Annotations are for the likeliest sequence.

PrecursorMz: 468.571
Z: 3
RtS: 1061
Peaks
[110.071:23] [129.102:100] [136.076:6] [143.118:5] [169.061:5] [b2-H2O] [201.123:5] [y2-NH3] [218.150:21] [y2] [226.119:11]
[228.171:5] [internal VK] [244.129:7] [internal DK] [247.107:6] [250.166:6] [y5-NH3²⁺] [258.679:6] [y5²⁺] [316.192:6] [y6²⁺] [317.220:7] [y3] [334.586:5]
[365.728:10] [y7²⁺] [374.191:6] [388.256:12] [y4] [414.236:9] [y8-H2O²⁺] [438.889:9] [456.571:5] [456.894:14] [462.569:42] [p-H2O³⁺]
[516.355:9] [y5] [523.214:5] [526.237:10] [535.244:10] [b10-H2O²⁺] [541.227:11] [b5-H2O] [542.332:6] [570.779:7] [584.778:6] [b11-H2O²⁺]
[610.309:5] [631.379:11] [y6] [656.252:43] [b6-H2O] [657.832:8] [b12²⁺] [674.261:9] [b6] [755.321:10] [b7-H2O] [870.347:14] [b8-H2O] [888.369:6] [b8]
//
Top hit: EGDKEDVDKAVKA
ID confidence: high
Chemical formula: C58H98N16O24
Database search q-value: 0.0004
Precursor neutral mass: 1402.691 Da
Order not fixed by the main ion series: E1-D6

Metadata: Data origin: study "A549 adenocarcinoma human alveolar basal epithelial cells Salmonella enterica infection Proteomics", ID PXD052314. Species in the dataset: Escherichia coli and Homo sapiens. The sample: strain: A549; material: cells. Proteolytic digestion was not part of the sample preparation. How were the spectra acquired? On Orbitrap Exploris 480, using HCD.